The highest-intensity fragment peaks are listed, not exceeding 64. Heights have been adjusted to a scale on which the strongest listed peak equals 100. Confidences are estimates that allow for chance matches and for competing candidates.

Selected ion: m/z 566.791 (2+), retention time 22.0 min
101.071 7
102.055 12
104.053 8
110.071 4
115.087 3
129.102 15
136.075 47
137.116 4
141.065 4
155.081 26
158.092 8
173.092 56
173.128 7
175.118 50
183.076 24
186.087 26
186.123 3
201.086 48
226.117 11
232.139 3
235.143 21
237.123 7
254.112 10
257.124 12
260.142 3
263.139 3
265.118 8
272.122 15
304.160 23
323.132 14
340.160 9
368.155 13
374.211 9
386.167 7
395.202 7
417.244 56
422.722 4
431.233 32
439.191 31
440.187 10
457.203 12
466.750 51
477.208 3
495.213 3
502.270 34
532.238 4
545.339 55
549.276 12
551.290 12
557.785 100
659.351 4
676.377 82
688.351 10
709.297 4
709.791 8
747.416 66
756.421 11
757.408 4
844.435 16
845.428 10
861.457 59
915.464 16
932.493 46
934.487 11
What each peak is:
y1 +R: 175.118
y2 +E: 304.160
y3 +L: 417.244
y4 +K: 545.339
y5 +M: 676.377
y6 +A: 747.416
y6²⁺: 374.211
y7 +N: 861.457
y7²⁺: 431.233
y8 +A: 932.493
y8²⁺: 466.750
y9²⁺ +A: 502.270
b2 +EA: 201.086
b3 +A: 272.122
b4 +N: 386.167
b5 +A: 457.203
y1-NH3: 158.092
y5-NH3: 659.351
y7-NH3: 844.435
y7-NH3²⁺: 422.722
y8-NH3: 915.464
b2-H2O: 183.076
b3-H2O: 254.112
b4-H2O: 368.155
b5-H2O: 439.191
a1: 102.055
a2: 173.092
prec-H2O²⁺: 557.785
int. AN: 186.087
int. AAN: 257.124
int. MK: 260.142
imm M: 104.053
Best hit: EAANAMKLER (confidence 99%)
Molecular formula: C46H81N15O16S | Theoretical neutral mass: 1131.5706 Da | Backbone bonds with an ion: 9 of 9 | Species: Homo sapiens | Precursor neutral mass: 1131.567 Da | Order taken from the database: none

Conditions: Material from Homo sapiens was analysed. Experimental condition: extract: whole proteome; method: triplex SILAC (light/medium/heavy), basic reversed-phase fractionation, Q Exactive; silac mix: light lenalidomide 1 uM, medium lenalidomide 10 uM, heavy DMSO; fraction: 12. Protein digestion was performed with trypsin. Fragmentation used: HCD.